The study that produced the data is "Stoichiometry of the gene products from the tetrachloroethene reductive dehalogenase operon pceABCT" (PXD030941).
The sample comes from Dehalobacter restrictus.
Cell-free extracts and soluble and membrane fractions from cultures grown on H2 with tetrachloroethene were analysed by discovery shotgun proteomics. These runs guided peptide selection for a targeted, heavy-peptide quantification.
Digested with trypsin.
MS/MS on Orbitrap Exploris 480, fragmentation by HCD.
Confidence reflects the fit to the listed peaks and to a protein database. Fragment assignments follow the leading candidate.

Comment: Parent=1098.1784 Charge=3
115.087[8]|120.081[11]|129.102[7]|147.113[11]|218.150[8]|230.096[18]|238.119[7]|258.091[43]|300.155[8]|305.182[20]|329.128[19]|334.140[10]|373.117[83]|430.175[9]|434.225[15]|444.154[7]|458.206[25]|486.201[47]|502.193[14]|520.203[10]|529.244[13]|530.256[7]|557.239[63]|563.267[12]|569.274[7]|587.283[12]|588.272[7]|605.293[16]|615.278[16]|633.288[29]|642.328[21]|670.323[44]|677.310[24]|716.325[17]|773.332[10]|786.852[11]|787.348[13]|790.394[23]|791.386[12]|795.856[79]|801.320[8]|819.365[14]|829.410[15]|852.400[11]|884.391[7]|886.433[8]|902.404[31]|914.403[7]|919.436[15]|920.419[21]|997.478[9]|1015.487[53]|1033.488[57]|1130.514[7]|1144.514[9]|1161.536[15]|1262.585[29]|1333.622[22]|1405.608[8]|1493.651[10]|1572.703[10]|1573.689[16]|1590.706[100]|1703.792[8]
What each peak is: 147.113 -> y1, 218.150 -> y2, 305.182 -> y3, 434.225 -> y4, 563.267 -> y5, 677.310 -> y6, 790.394 -> y7, 919.436 -> y8, 1161.536 -> y10, 1262.585 -> y11, 1333.622 -> y12, 1493.651 -> y13, 1590.706 -> y14, 795.856 -> y14++, 1703.792 -> y15, 852.400 -> y15++, 1130.514 -> y20++, 334.140 -> b3, 520.203 -> b5, 633.288 -> b6, 819.365 -> b7, 920.419 -> b8, 1405.608 -> b12, 129.102 -> y1-H2O, 1144.514 -> y10-NH3, 1572.703 -> y14-H2O, 1573.689 -> y14-NH3, 786.852 -> y14-H2O++, 787.348 -> y14-NH3++, 502.193 -> b5-H2O, 615.278 -> b6-H2O, 902.404 -> b8-H2O, 1015.487 -> b9-H2O, 605.293 -> a6, 230.096 -> int. PC(cam)-CO, 258.091 -> int. PC(cam), 300.155 -> int. EGI, 329.128 -> int. PC(cam)A, 373.117 -> int. PC(cam)D, 430.175 -> int. PC(cam)AT, 486.201 -> int. IPC(cam)D, 557.239 -> int. PC(cam)DIA, 670.323 -> int. PC(cam)DIAL, 120.081 -> Imm-F
Candidates:
#1 EGFEGIWTIPC(cam)DIALPC(cam)ATQNELNEESAK - 99%
PTMs: carbamidomethylation on C11 and carbamidomethylation on C17
Elemental formula: C142H218N36O50S2
Intensity explained: 80%
Protein: Glutamate dehydrogenase (GQ588_12140, A0A857DL77)
Measured neutral mass: 3291.513 Da